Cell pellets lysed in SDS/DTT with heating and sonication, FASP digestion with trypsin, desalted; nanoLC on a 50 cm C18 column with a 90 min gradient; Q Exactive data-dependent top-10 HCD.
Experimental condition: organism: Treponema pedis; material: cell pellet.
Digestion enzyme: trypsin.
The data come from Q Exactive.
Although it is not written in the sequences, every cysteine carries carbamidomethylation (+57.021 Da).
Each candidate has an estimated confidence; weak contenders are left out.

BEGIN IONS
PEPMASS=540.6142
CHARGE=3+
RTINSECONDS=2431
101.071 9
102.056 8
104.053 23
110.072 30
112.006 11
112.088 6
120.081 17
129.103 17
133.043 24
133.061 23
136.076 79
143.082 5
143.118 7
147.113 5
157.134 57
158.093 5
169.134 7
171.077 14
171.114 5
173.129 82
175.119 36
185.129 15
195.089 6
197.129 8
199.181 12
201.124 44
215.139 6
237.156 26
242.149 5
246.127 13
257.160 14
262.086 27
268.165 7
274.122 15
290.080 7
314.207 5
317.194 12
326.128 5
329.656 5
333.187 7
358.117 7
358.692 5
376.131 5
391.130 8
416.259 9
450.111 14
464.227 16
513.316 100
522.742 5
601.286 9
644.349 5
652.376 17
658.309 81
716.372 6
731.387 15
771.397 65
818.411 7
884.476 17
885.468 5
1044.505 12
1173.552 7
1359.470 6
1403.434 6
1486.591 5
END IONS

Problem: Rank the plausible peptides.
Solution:
  TVIICNTSSMPVAAR	99%

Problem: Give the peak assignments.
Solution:
175.119 → y1
317.194 → y3
416.259 → y4
513.316 → y5
257.160 → y5^2
644.349 → y6
731.387 → y7
818.411 → y8
201.124 → b2
314.207 → b3
158.093 → y1-NH3
173.129 → a2
242.149 → int. VAA
268.165 → int. PVA
358.117 → int. CNT-H2O
376.131 → int. CNT
104.053 → Imm-M
112.088 → Imm-R-NH3
133.043 → Imm-C(cam)
Another precursor seems to contribute: ALTCECIIGHMASR (3+, m/z 540.26): b2 185.129, y3 333.187, y4 464.227, y5 601.286, y6 658.309, y7 771.397, y8 884.476, y9 1044.505, y10 1173.552